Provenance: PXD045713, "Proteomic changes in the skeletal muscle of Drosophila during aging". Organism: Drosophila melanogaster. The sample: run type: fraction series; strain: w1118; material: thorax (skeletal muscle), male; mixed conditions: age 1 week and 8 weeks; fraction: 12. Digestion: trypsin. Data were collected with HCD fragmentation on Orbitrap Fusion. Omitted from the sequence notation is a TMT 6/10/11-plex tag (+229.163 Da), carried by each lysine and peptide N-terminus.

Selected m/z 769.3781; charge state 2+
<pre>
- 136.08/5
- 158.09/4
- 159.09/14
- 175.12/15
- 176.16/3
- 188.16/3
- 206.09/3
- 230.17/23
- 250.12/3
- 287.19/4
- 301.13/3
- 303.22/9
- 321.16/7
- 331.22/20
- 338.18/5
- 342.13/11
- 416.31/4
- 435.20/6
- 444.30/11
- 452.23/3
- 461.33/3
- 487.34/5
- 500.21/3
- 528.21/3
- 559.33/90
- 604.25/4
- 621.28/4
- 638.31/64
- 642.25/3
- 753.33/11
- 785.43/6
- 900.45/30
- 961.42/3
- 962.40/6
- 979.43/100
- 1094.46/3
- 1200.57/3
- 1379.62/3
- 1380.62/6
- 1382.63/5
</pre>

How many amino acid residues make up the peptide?
10 residues long.

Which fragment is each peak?
y7 at 979.43, b3 at 559.33, y4 at 638.31, b6 at 900.45, cleaved tag at 230.17, b1 at 331.22, y1 at 175.12, Imm-W at 159.09, y5 at 753.33, internal DPE at 342.13, b2 at 444.30, a1 at 303.22, y2-NH3 at 321.16, y3-NH3 at 435.20, y7-NH3 at 962.40, b5 at 785.43, y2 at 338.18, Imm-Y at 136.08, a2 at 416.31, y1-NH3 at 158.09, y4-NH3 at 621.28, internal PEDWN at 642.25, internal WN at 301.13, b8 at 1200.57, y3 at 452.23, y8 at 1094.46, y7-H2O at 961.42, internal PEDW at 528.21

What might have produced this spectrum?
TLDPEDWNYR
Match confidence: 0.99

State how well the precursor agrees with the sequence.
The mass error is +0.3 ppm, as the calculated m/z is 769.3779.